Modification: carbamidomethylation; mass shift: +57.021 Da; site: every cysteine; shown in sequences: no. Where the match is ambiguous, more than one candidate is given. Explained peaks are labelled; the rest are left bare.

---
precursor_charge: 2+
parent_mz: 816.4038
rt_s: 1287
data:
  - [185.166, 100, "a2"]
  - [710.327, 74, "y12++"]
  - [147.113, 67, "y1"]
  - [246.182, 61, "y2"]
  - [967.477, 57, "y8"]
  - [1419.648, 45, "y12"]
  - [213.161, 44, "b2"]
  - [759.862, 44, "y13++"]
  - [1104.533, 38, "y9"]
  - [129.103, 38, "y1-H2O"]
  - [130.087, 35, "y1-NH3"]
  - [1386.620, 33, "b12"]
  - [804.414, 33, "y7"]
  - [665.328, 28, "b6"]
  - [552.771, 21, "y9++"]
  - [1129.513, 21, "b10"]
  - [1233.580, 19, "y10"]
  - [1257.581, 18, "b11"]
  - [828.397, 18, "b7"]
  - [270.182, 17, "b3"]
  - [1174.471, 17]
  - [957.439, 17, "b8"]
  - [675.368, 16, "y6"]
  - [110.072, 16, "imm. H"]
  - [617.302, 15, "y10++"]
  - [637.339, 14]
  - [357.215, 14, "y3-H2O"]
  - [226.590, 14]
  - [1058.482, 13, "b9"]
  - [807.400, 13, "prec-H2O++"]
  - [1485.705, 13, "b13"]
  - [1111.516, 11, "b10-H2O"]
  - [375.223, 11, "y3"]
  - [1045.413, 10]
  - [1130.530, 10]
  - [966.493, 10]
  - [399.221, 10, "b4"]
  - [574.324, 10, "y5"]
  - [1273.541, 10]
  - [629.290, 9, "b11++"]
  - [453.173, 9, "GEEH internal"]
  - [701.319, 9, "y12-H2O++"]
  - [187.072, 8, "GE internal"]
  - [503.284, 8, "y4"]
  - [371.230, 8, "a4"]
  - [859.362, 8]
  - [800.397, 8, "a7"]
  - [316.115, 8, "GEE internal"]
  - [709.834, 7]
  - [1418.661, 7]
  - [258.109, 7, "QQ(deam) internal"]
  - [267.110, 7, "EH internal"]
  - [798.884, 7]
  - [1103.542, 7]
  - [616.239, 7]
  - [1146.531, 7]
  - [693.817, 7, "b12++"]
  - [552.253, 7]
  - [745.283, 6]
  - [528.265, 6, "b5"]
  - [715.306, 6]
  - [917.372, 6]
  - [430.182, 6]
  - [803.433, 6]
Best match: IVGEEHYETAQQ(deam)VK, 99%
Cleavages seen: 13 of 13; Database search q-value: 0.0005; Source protein: ATP synthase subunit beta, chloroplastic (atpB, P19366); Protein positions: 379-392; Taxon: Arabidopsis thaliana; Precursor neutral mass: 1630.793 Da; Order not shown by the fragments: none

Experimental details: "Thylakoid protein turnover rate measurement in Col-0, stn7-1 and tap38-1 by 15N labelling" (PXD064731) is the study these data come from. Sample origin: Arabidopsis thaliana. Sample conditions: strain: Col-0; genotype: wild type; treatment: 15N metabolic labelling. Enzymatic digestion was performed using trypsin. Spectra were recorded on Orbitrap Exploris 240 using HCD fragmentation.